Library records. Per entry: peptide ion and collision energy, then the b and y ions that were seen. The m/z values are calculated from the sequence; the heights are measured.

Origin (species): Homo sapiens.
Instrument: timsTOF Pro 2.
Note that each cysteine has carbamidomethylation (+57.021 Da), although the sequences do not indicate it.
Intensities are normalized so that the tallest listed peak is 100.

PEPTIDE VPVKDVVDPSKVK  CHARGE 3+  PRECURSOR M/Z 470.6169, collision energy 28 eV
BEGIN PEAKS
558.361(100) (y5)
461.308(46) (y4)
557.827(33) (y10++)
607.361(29) (y11++)
638.387(24) (b6)
772.456(22) (y7)
655.888(20) (y12++)
374.276(20) (y3)
279.684(17) (y5++)
539.319(15) (b5)
673.388(14) (y6)
424.292(13) (b4)
246.181(12) (y2)
1213.715(9) (y11)
871.525(5) (y8)
1114.647(5) (y10)
986.552(4) (y9)
END PEAKS

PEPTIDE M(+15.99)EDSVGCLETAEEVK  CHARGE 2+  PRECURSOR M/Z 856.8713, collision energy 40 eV
BEGIN PEAKS
392.112(100) (b3)
1135.530(76) (y10)
479.144(71) (b4)
578.213(63) (b5)
277.085(45) (b2)
805.394(42) (y7)
504.266(41) (y4)
635.234(40) (b6)
1338.519(40) (b12)
676.351(37) (y6)
1321.630(35) (y12)
375.224(31) (y3)
246.181(26) (y2)
1234.598(26) (y11)
1436.657(26) (y13)
575.304(21) (y5)
795.265(19) (b7)
1138.439(14) (b10)
918.478(13) (y8)
908.349(12) (b8)
1037.391(9) (b9)
1078.509(6) (y9)
1565.700(6) (y14)
END PEAKS

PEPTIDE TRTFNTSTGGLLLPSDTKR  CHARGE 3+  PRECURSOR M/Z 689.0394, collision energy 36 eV
BEGIN PEAKS
703.373(100) (y6)
408.732(89) (y7++)
929.541(53) (y8)
816.457(45) (y7)
1249.654(43) (b12)
512.246(43) (b10++)
352.190(41) (y6++)
606.321(41) (y5)
620.315(37) (b5)
1023.485(36) (b10)
629.362(34) (y12++)
568.788(33) (b11++)
303.664(31) (y5++)
404.262(27) (y3)
519.289(24) (y4)
1136.569(24) (b11)
483.736(23) (b9++)
904.481(21) (y17++)
258.156(19) (b2)
1099.647(18) (y10)
721.363(16) (b6)
1362.738(9) (b13)
966.464(8) (b9)
506.272(7) (b4)
808.395(7) (b7)
END PEAKS

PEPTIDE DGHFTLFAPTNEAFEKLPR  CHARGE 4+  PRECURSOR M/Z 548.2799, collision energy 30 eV
BEGIN PEAKS
385.256(100) (y3)
686.865(94) (y12++)
789.462(83) (y6)
860.499(81) (y7)
1103.584(81) (y9)
558.231(80) (b5)
272.172(76) (y2)
552.296(57) (y9++)
513.351(46) (y4)
818.383(46) (b7)
430.753(44) (y7++)
651.346(43) (y11++)
671.315(43) (b6)
642.393(41) (y5)
889.420(20) (b8)
457.183(19) (b4)
END PEAKS

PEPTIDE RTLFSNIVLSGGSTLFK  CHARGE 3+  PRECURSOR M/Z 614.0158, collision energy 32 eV
BEGIN PEAKS
832.468(100) (b7)
719.383(77) (b6)
371.240(70) (b3)
652.366(63) (y6)
508.313(60) (y4)
518.309(55) (b4)
294.181(43) (y2)
407.265(43) (y3)
709.388(41) (y7)
796.420(41) (y8)
1121.656(32) (y11)
605.341(28) (b5)
909.504(26) (y9)
931.536(25) (b8)
1008.572(25) (y10)
1044.620(23) (b9)
561.332(22) (y11++)
416.737(20) (b7++)
END PEAKS

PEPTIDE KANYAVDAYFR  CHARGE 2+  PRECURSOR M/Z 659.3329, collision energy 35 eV
BEGIN PEAKS
556.288(100) (y4)
841.420(69) (y7)
1004.484(61) (y8)
477.246(58) (b4)
1118.526(48) (y9)
1189.564(47) (y10)
671.315(45) (y5)
485.251(38) (y3)
314.182(33) (b3)
762.378(33) (b7)
833.415(30) (b8)
996.479(28) (b9)
770.383(28) (y6)
647.351(24) (b6)
548.283(10) (b5)
END PEAKS

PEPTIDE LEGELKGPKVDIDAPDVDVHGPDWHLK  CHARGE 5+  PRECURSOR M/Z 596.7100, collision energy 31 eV
BEGIN PEAKS
583.335(100) (y4)
495.251(77) (y8++)
640.366(61) (b12++)
397.256(59) (y3)
651.833(55) (y11++)
300.155(54) (b3)
852.436(50) (y7)
757.873(45) (y13++)
542.282(44) (b5)
989.495(41) (y8)
709.347(35) (y12++)
795.415(33) (y6)
243.134(30) (b2)
697.880(24) (b13++)
1166.642(24) (b11)
544.785(13) (y9++)
583.824(12) (b11++)
429.198(11) (b4)
733.398(11) (b14++)
670.377(9) (b6)
727.398(9) (b7)
END PEAKS

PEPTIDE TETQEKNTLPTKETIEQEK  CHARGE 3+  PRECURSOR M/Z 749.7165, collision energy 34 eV
BEGIN PEAKS
601.817(100) (y10++)
231.098(84) (b2)
658.359(84) (y11++)
932.432(71) (b8)
1315.710(51) (y11)
1009.026(43) (y17++)
523.262(42) (b9++)
958.502(42) (y16++)
829.952(38) (y14++)
332.145(31) (b3)
466.720(26) (b8++)
1045.516(26) (b9)
276.155(21) (y2)
460.204(21) (b4)
646.341(21) (y5)
747.388(21) (y6)
404.214(21) (y3)
1202.626(21) (y10)
831.384(20) (b7)
1105.573(20) (y9)
986.497(19) (b17++)
876.431(18) (y7)
1051.018(10) (b18++)
533.257(9) (y4)
589.246(9) (b5)
708.883(9) (y12++)
END PEAKS

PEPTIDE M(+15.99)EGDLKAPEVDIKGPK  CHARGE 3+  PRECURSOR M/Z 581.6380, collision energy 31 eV
BEGIN PEAKS
527.301(100) (y10++)
542.366(70) (y5)
982.557(67) (y9)
491.782(64) (y9++)
591.348(61) (y11++)
1053.594(59) (y10)
798.436(55) (y15++)
1181.689(47) (y11)
756.461(45) (y7)
449.134(35) (b4)
301.187(33) (y3)
277.085(17) (b2)
429.282(15) (y4)
END PEAKS

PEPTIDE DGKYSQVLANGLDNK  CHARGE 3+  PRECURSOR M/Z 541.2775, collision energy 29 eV
BEGIN PEAKS
731.368(100) (y7)
340.156(79) (b6++)
546.288(58) (y5)
389.690(54) (b7++)
376.183(51) (y3)
778.373(51) (b7)
661.341(44) (y12++)
261.156(43) (y2)
844.452(43) (y8)
551.246(38) (b5)
725.388(38) (y13++)
660.331(33) (y6)
489.267(29) (y4)
943.521(25) (y9)
481.751(19) (b9++)
679.305(17) (b6)
464.214(16) (b4)
891.457(15) (b8)
END PEAKS